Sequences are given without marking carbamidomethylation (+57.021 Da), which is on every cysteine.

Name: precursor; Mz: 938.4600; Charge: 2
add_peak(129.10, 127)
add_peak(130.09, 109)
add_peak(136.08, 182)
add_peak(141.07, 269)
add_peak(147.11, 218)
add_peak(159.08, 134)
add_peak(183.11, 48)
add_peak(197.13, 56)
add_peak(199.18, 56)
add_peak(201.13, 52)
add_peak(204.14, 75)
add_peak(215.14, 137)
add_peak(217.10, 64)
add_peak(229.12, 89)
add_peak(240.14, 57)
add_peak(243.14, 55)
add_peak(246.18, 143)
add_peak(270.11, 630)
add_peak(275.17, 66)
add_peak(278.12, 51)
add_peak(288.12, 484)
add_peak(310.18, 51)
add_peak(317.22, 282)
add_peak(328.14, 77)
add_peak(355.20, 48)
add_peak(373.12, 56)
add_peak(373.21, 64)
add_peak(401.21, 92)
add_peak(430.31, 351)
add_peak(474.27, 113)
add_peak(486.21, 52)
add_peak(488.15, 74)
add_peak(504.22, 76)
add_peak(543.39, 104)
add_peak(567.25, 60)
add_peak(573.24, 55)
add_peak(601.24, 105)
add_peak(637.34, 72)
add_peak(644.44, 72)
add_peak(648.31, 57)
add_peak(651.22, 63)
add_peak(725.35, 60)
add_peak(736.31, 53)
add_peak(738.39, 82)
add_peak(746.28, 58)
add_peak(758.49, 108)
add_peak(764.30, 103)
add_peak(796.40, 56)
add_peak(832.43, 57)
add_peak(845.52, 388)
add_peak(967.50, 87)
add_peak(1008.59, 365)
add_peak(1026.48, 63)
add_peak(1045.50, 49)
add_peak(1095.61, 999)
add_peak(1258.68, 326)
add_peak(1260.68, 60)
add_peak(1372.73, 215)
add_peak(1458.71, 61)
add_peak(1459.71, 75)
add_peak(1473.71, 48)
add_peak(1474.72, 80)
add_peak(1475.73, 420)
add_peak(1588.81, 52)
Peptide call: TEICNYSYSNTILAVK - fair / TIECNYSYSNTILAVK - speculative
The order of two neighbouring residues is in doubt.
Observed mass: 1874.905 Da
Ions assigned, assuming the first: 129.10 y1-H2O; 130.09 y1-NH3; 136.08 immonium Y; 147.11 y1; 197.13 int TI-H2O; 215.14 int TI; 243.14 int EI; 246.18 y2; 278.12 int NY; 317.22 y3; 430.31 y4; 486.21 b4-H2O; 504.22 b4; 543.39 y5; 601.24 b5-NH3; 644.44 y6; 758.49 y7; 764.30 b6-NH3; 845.52 y8; 1008.59 y9; 1095.61 y10; 1258.68 y11; 1372.73 y12

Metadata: Sample origin: Homo sapiens. Fragmentation was carried out by HCD.